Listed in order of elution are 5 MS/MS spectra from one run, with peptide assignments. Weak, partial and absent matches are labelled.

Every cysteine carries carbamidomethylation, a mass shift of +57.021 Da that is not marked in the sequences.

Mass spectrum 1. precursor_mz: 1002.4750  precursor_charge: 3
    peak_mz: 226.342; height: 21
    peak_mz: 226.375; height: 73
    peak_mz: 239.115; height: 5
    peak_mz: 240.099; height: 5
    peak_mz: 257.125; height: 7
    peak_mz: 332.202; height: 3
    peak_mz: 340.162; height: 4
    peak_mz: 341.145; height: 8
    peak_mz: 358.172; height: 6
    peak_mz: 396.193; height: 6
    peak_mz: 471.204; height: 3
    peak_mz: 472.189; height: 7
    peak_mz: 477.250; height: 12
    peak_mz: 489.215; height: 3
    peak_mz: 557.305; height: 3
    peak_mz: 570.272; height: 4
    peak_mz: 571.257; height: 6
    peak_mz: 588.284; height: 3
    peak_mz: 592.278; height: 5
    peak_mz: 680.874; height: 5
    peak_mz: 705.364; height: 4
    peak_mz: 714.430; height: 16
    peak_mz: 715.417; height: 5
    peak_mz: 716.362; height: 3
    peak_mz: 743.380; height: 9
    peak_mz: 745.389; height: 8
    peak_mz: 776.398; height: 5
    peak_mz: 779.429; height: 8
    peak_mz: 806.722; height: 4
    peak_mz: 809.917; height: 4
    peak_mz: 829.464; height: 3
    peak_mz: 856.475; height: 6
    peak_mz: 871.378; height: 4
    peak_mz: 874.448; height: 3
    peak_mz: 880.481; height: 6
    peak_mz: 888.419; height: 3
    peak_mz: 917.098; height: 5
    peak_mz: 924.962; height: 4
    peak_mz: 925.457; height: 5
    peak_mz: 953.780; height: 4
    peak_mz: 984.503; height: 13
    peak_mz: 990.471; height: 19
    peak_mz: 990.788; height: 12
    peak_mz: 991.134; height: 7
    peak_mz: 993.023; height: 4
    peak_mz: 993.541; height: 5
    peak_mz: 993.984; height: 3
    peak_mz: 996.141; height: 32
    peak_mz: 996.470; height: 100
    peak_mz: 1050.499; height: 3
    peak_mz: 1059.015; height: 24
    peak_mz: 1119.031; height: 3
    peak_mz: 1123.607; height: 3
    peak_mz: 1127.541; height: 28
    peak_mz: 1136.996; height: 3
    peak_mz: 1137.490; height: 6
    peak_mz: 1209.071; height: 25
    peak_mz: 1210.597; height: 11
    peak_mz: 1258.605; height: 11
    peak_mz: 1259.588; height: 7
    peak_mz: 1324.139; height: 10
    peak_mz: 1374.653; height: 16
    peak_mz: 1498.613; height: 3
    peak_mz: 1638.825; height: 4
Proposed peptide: QQTMVYHHMTEEERFEVDQLQGLR as its M+1 isotope (high, 99%)
PTMs: none | Formula: C128H198N38O42S2 | Calculated mass: 3003.3967 Da | Protein: Protein ITPRID2 (ITPRID2, P28290) | Measured neutral mass: 3004.403 Da (M+1 peak)
Peak identities:
| m/z | ion |
|---|---|
| 239.115 | b2-H2O+ |
| 240.099 | b2-NH3+ |
| 257.125 | b2+ |
| 340.162 | b3-H2O+ |
| 341.145 | b3-NH3+ |
| 358.172 | b3+ |
| 471.204 | b4-H2O+ |
| 472.189 | b4-NH3+ |
| 489.215 | b4+ |
| 570.272 | b5-H2O+ |
| 571.257 | b5-NH3+ |
| 588.284 | b5+ |
| 680.874 | y11++ |
| 714.430 | y6+ |
| 745.389 | y12++ |
| 809.917 | y13++ |
| 829.464 | y7+ |
| 871.378 | b7-NH3+ |
| 874.448 | y14++ |
| 888.419 | b7+ |
| 924.962 | y15++ |
| 925.457 | y15++ 13C |
| 990.471 | y16++ |
| 996.141 | precursor-H2O+++ |
| 996.470 | precursor-NH3+++ |
| 1050.499 | y17-NH3++ |
| 1059.015 | y17++ |
| 1119.031 | y18-NH3++ |
| 1127.541 | y18++ |
| 1136.996 | b18-H2O++ |
| 1137.490 | b18-NH3++ |
| 1209.071 | y19++ |
| 1258.605 | y20++ |
| 1324.139 | y21++ |
| 1374.653 | y22++ |
| 1498.613 | b12-NH3+ |

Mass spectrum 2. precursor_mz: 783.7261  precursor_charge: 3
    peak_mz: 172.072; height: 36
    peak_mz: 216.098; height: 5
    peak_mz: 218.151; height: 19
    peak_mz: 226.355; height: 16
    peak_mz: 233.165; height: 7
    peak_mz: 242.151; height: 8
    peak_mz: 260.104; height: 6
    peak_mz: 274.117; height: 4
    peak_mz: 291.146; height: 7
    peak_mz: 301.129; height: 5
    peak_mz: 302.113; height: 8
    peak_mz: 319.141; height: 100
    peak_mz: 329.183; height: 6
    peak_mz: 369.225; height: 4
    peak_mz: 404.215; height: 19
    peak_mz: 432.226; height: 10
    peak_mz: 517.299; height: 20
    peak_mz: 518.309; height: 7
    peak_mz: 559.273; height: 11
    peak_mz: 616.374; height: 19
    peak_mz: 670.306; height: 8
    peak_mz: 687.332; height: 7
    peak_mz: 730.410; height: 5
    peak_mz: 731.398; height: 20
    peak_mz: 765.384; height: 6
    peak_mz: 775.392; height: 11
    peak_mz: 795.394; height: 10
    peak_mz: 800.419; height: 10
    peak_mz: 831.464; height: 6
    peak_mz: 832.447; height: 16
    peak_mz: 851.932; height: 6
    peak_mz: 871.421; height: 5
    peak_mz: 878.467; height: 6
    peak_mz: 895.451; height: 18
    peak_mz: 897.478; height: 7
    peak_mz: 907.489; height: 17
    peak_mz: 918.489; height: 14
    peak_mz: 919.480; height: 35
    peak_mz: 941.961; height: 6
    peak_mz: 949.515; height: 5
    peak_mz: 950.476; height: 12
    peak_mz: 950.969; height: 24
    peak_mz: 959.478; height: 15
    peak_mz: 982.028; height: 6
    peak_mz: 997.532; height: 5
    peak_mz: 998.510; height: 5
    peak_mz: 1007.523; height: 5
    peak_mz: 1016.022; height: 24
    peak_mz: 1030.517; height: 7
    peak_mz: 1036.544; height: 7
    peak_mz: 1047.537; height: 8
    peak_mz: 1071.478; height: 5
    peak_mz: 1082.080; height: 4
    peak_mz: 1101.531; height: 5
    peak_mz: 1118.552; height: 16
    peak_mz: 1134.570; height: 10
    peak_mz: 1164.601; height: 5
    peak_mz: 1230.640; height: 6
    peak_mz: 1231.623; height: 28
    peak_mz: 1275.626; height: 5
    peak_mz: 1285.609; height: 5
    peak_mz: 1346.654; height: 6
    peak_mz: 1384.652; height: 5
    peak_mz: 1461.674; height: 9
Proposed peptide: NGFIQSLKDDPSQSTN(deam)VLGEAK (fairly high, 95%)
PTMs: deamidation on N16 | Formula: C100H161N27O38 | Calculated mass: 2348.1496 Da | Protein: Immunoglobulin G-binding protein A (spa, P38507) | Measured neutral mass: 2348.156 Da
Peak identities:
| m/z | ion |
|---|---|
| 172.072 | b2+ |
| 216.098 | internal QS |
| 218.151 | y2+ |
| 242.151 | internal IQ |
| 291.146 | a3+ |
| 301.129 | b3-H2O+ |
| 302.113 | b3-NH3+ |
| 319.141 | b3+ |
| 329.183 | y3-H2O+ |
| 404.215 | y4+ |
| 432.226 | b4+ |
| 517.299 | y5+ |
| 559.273 | y11-NH3++ |
| 616.374 | y6+ |
| 731.398 | y7+ |
| 795.394 | y15++ |
| 832.447 | y8+ |
| 851.932 | y16++ |
| 895.451 | y17++ |
| 919.480 | y9+ |
| 950.476 | y18-H2O++ |
| 950.969 | y18-NH3++ |
| 959.478 | y18++ |
| 1016.022 | y19++ |
| 1030.517 | y10-NH3+ |
| 1047.537 | y10+ |
| 1101.531 | b10-NH3+ |
| 1118.552 | b10+ |
| 1134.570 | y11+ |
| 1231.623 | y12+ |
| 1285.609 | b12-NH3+ |
| 1346.654 | y13+ |
| 1461.674 | y14+ |

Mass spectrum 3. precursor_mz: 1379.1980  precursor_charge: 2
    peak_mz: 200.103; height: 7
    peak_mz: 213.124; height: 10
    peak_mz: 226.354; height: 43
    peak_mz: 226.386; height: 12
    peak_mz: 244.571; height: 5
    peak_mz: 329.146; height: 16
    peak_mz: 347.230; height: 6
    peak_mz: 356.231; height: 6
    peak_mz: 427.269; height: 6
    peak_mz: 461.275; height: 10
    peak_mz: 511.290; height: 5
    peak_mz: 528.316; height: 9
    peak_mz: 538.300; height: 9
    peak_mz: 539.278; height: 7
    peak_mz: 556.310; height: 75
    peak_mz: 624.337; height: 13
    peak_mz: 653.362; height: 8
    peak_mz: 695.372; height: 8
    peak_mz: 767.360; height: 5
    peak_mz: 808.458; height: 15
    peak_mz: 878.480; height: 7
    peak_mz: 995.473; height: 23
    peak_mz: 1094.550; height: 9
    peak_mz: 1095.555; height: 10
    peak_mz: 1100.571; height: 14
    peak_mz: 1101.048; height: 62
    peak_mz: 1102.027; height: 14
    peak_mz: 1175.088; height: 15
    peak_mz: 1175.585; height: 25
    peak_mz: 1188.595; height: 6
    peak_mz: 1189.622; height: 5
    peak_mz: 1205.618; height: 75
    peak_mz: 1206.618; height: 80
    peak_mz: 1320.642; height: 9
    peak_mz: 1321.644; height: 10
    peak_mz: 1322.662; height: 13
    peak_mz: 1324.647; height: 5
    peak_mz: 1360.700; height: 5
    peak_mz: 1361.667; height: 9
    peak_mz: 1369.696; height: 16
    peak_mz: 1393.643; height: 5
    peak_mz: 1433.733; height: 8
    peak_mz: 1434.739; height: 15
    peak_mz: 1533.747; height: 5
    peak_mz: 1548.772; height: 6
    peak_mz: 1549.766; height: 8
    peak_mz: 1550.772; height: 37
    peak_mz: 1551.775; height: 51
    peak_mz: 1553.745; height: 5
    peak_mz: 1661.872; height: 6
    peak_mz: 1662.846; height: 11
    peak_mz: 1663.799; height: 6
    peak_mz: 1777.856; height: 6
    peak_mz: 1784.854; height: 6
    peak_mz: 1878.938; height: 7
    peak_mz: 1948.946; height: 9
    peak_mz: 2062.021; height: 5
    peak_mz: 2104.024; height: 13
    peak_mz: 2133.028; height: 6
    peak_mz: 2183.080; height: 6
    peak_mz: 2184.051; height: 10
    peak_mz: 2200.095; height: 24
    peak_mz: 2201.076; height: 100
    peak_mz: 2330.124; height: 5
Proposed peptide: KVQAEPPQTDIDLDPN(deam)ADLAYNSLK as its M+1 isotope (fairly high, 85%)
PTMs: deamidation on N16 | Formula: C120H190N30O44 | Calculated mass: 2755.3552 Da | Protein: Unconventional myosin-Vb (MYO5B, Q9ULV0) | Measured neutral mass: 2756.381 Da (M+1 peak)
Peak identities:
| m/z | ion |
|---|---|
| 200.103 | internal QA |
| 329.146 | internal QAE |
| 347.230 | y3+ |
| 356.231 | b3+ |
| 427.269 | b4+ |
| 461.275 | y4+ |
| 528.316 | a5+ |
| 538.300 | b5-H2O+ |
| 539.278 | b5-NH3+ |
| 556.310 | b5+ |
| 624.337 | y5+ |
| 653.362 | b6+ |
| 695.372 | y6+ |
| 808.458 | y7+ |
| 878.480 | b8+ |
| 995.473 | y18-NH3++ |
| 1094.550 | b10+ |
| 1095.555 | b10+ 13C |
| 1101.048 | y20++ |
| 1188.595 | y11-H2O+ |
| 1189.622 | b11-H2O+ |
| 1206.618 | y11+ |
| 1321.644 | y12+ |
| 1322.662 | b12+ |
| 1369.696 | precursor-H2O++ |
| 1434.739 | y13+ |
| 1533.747 | b14-NH3+ |
| 1549.766 | y14+ |
| 1550.772 | b14+ |
| 1551.775 | b14+ 13C |
| 1662.846 | y15+ |
| 1777.856 | y16+ |
| 1878.938 | y17+ |
| 1948.946 | b18+ |
| 2062.021 | b19+ |
| 2104.024 | y19+ |
| 2133.028 | b20+ |
| 2183.080 | y20-H2O+ |
| 2184.051 | y20-NH3+ |
| 2201.076 | y20+ |
| 2330.124 | y21+ |

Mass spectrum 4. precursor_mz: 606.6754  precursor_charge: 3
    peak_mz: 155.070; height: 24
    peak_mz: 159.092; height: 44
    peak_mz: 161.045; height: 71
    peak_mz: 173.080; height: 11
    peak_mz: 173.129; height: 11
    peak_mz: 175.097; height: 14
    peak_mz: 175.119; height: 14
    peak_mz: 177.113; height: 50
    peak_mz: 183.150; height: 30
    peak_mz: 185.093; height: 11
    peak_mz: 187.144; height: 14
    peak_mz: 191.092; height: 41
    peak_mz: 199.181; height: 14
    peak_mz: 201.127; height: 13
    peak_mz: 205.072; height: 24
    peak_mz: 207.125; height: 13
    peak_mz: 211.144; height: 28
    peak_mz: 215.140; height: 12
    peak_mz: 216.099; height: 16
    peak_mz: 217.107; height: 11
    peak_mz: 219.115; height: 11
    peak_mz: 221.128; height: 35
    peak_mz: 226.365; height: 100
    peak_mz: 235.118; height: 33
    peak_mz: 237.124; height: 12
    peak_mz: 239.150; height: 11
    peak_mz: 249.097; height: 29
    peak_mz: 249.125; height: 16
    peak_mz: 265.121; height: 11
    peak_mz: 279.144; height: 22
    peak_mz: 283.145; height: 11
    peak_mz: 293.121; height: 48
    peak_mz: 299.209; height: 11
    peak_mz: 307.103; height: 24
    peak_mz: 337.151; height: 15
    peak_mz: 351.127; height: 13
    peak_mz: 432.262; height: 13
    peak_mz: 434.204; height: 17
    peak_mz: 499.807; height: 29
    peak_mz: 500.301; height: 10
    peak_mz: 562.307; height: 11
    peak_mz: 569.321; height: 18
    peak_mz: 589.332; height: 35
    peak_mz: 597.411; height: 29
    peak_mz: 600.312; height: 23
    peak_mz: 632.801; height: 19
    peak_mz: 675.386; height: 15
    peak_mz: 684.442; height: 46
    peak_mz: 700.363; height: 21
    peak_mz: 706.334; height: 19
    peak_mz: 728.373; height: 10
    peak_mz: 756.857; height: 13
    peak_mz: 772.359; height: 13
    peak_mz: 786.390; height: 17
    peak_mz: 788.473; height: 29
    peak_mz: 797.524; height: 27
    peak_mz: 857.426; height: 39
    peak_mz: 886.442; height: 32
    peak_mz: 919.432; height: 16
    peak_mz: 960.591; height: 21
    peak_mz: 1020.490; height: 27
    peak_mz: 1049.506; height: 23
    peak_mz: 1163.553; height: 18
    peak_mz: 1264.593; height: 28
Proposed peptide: RVESGAWAYLSPLVLR as its M+1 isotope (fairly high, 90%)
PTMs: none | Formula: C84H133N23O22 | Calculated mass: 1815.9996 Da | Protein: DENN domain-containing protein 4B (DENND4B, O75064) | Measured neutral mass: 1817.004 Da (M+1 peak)
Peak identities:
| m/z | ion |
|---|---|
| 159.092 | Imm-W |
| 175.119 | y1+ |
| 216.099 | internal SGA |
| 239.150 | b2-NH3+ |
| 299.209 | y5++ |
| 597.411 | y5+ |
| 600.312 | b6+ |
| 684.442 | y6+ |
| 786.390 | b7+ |
| 797.524 | y7+ |
| 857.426 | b8+ |
| 960.591 | y8+ |
| 1020.490 | b9+ |

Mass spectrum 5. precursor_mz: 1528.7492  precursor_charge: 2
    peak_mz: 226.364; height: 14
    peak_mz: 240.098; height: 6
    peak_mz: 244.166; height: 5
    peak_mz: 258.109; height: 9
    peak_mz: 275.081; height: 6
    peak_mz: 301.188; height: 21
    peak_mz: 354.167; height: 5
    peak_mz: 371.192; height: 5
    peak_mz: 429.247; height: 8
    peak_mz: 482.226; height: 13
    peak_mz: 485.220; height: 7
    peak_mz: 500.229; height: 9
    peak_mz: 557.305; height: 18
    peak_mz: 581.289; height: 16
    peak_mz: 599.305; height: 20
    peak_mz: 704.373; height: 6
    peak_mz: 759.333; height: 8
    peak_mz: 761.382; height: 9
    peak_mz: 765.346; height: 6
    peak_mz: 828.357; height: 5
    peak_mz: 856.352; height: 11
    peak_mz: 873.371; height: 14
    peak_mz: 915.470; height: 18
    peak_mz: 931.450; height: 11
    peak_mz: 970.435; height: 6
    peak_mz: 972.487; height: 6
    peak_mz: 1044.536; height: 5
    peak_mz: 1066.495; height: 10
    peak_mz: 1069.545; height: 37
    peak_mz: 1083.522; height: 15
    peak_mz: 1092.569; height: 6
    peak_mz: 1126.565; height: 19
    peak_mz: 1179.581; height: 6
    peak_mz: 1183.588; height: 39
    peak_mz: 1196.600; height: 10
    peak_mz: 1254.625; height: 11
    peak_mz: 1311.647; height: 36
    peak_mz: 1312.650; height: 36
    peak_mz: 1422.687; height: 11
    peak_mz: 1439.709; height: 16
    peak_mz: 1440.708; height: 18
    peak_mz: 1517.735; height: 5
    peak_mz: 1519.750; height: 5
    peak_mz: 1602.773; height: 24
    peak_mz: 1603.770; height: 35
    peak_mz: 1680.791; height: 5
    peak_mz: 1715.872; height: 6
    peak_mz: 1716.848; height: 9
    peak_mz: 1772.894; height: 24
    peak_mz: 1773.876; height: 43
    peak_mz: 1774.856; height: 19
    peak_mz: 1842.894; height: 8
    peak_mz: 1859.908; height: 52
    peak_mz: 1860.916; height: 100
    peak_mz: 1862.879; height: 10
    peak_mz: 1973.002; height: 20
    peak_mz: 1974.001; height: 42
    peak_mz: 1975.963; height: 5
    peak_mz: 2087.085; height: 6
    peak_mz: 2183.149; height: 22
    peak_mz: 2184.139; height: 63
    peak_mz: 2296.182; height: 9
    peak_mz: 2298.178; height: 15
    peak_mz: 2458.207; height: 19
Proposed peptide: ELEQVCNPIISGLYQ(deam)GAGGPGPGGFGAQGPK (low, 50%) or ELEQVCNPIISGLYQGAGGPGPGGFGAQGPK as its M+1 isotope (very low, 30%)
Measured neutral mass: 3055.484 Da
Peak identities for the first candidate:
| m/z | ion |
|---|---|
| 240.098 | internal EQ-H2O |
| 244.166 | y2+ |
| 258.109 | internal EQ |
| 275.081 | internal CN |
| 301.188 | y3+ |
| 354.167 | b3-H2O+ |
| 371.192 | internal LEQ |
| 429.247 | y4+ |
| 482.226 | b4-H2O+ |
| 485.220 | internal CNPI |
| 500.229 | b4+ |
| 557.305 | y6+ |
| 581.289 | b5-H2O+ |
| 599.305 | b5+ |
| 704.373 | y7+ |
| 759.333 | b6+ |
| 761.382 | y8+ |
| 856.352 | b7-NH3+ |
| 873.371 | b7+ |
| 915.470 | y10+ |
| 970.435 | b8+ |
| 972.487 | y11+ |
| 1066.495 | b9-NH3+ |
| 1069.545 | y12+ |
| 1083.522 | b9+ |
| 1092.569 | y24++ |
| 1126.565 | y13+ |
| 1179.581 | b10-NH3+ |
| 1183.588 | y14+ |
| 1196.600 | b10+ |
| 1254.625 | y15+ |
| 1311.647 | y16+ |
| 1312.650 | y16+ 13C |
| 1440.708 | y17+ |
| 1519.750 | precursor-H2O++ |
| 1603.770 | y18+ |
| 1716.848 | y19+ |
| 1773.876 | y20+ |
| 1842.894 | y21-H2O+ |
| 1860.916 | y21+ |
| 1974.001 | y22+ |
| 2087.085 | y23+ |
| 2184.139 | y24+ |
| 2298.178 | y25+ |
| 2458.207 | y26+ |

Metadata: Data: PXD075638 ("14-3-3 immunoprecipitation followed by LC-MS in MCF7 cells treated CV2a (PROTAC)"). Organism of origin: Homo sapiens. Conditions of this sample: strain: MCF7; material: cells; extract: pan-14-3-3 immunoprecipitation. For digestion, trypsin was used. The fragmentation method was HCD, and the measurements were made on Orbitrap Exploris 480.